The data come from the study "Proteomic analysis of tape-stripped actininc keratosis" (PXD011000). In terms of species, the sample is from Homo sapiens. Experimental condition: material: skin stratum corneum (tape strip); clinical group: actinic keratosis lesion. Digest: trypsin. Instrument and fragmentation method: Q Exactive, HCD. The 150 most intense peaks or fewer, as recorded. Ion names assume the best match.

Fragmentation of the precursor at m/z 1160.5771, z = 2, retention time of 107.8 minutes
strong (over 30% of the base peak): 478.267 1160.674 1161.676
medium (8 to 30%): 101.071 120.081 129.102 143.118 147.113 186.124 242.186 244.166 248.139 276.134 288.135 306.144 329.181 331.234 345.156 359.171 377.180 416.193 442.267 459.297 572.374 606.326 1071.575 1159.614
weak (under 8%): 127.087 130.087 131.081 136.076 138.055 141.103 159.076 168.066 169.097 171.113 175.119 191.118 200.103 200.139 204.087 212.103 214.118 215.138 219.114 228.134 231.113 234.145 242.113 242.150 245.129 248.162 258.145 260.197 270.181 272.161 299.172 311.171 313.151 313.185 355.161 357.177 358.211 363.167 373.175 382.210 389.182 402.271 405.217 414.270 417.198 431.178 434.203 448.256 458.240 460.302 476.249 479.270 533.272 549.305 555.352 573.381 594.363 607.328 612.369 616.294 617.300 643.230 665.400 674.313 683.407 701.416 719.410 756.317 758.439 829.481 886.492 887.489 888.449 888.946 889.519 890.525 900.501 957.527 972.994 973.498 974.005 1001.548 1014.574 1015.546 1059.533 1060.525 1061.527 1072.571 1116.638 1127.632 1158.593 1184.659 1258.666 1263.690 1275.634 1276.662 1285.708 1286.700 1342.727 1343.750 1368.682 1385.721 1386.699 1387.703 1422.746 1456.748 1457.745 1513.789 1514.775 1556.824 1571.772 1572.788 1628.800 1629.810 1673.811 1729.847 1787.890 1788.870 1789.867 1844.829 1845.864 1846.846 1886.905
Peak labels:
m/z 147.11: y1
m/z 260.20: y2
m/z 331.23: y3
m/z 402.27: y4
m/z 459.30: y5
m/z 572.37: y6
m/z 758.44: y7
m/z 886.49: y8
m/z 957.53: y9
m/z 1071.58: y10
m/z 1184.66: y11
m/z 1285.71: y12
m/z 1342.73: y13
m/z 1456.75: y14
m/z 1513.79: y15
m/z 1628.80: y16
m/z 1729.85: y17
m/z 219.11: b2
m/z 306.14: b3
m/z 377.18: b4
m/z 476.25: b5
m/z 129.10: y1-H2O
m/z 130.09: y1-NH3
m/z 242.19: y2-H2O
m/z 442.27: y5-NH3
m/z 555.35: y6-NH3
m/z 288.14: b3-H2O
m/z 359.17: b4-H2O
m/z 458.24: b5-H2O
m/z 674.31: b7-H2O
m/z 1844.83: b18-NH3
m/z 191.12: a2
m/z 448.26: a5
m/z 200.10: int(GAA)
m/z 242.15: int(LGA)
m/z 258.15: int(SAV)
m/z 272.16: int(GTI)
m/z 299.17: int(INA)
m/z 311.17: int(TIN-H2O)
m/z 313.19: int(LGAA)
m/z 329.18: int(TIN)
m/z 357.18: int(E[Carbamidomethyl]LG)
m/z 431.18: int(VDTD)
m/z 101.07: imm. Q
m/z 120.08: imm. F
m/z 460.30: y5 isotope
m/z 573.38: y6 isotope
m/z 887.49: y8 isotope
m/z 1072.57: y10 isotope
m/z 1286.70: y12 isotope
m/z 1457.75: y14 isotope
m/z 1629.81: y16 isotope
Candidate peptides:
  AFSAVDTDGNGTINAQE[Carbamidomethyl]LGAALK	favoured, 65%
  something else	outside chance, 35%